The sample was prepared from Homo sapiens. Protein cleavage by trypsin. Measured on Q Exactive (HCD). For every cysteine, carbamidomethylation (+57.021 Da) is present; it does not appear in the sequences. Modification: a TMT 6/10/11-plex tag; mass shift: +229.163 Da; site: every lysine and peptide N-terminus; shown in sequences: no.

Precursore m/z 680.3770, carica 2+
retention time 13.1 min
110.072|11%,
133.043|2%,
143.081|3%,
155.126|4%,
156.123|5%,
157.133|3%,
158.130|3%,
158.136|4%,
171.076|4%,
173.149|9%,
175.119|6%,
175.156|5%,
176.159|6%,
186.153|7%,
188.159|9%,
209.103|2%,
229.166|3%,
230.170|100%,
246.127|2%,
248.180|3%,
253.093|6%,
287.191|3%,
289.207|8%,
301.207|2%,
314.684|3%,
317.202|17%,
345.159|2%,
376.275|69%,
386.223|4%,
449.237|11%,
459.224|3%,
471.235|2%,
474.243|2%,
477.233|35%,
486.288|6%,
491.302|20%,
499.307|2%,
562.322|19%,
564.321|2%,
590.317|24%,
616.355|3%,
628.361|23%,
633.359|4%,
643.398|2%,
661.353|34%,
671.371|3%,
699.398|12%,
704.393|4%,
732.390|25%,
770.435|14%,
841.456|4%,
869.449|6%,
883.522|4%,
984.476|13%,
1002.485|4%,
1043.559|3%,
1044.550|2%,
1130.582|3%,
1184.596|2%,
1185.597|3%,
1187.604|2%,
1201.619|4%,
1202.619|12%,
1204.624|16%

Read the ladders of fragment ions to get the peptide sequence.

The precursor is at m/z 680.3770, its charge is 2+, and its neutral mass is 1358.739 Da.

The y-ion series, read from the C-terminus, with a start of 19.018 (water plus a proton):
y1 376.275: +357.257 = K(+229.16)
y2 491.302: +115.027 = D
y3 628.361: +137.059 = H
y4 699.398: +71.037 = A
y5 770.435: +71.037 = A
y6 883.522: +113.087 = L/I
y7 1043.559: +160.037 = C(+57.02)
The gap from the last y ion to the whole peptide (MH+) is 316.19, which corresponds to S with the terminal +229.16

b series (read from the N-terminus; start 1.007, a proton):
b1 317.202: +316.195 = S with the terminal +229.16
b2 477.233: +160.031 = C(+57.02)
b3 590.317: +113.084 = L/I
b4 661.353: +71.036 = A
b5 732.390: +71.037 = A
b6 869.449: +137.059 = H
b7 984.476: +115.027 = D
From: last b ion; to: whole peptide (MH+ - H2O); difference: 357.26 = K(+229.16)

Answer: the peptide is SCIAAHDK, with calculated mass 1358.738 Da. The ladders do not distinguish L from I.

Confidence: very strong
Annotated peaks:
| m/z | ion |
|---|---|
| 376.275 | y1 |
| 491.302 | y2 |
| 628.361 | y3 |
| 699.398 | y4 |
| 770.435 | y5 |
| 883.522 | y6 |
| 1043.559 | y7 |
| 317.202 | b1 |
| 477.233 | b2 |
| 590.317 | b3 |
| 661.353 | b4 |
| 732.390 | b5 |
| 869.449 | b6 |
| 984.476 | b7 |
| 459.224 | b2-18 |
| 289.207 | a1 |
| 449.237 | a2 |
| 562.322 | a3 |
| 633.359 | a4 |
| 704.393 | a5 |
| 841.456 | a6 |
| 671.371 | p-18^2 |
| 143.081 | internal-AA |
| 209.103 | internal-AH |
| 253.093 | internal-HD |
| 345.159 | internal-CIA |
| 110.072 | imm H |
| 133.043 | imm C(cam) |
| 230.170 | intact tag |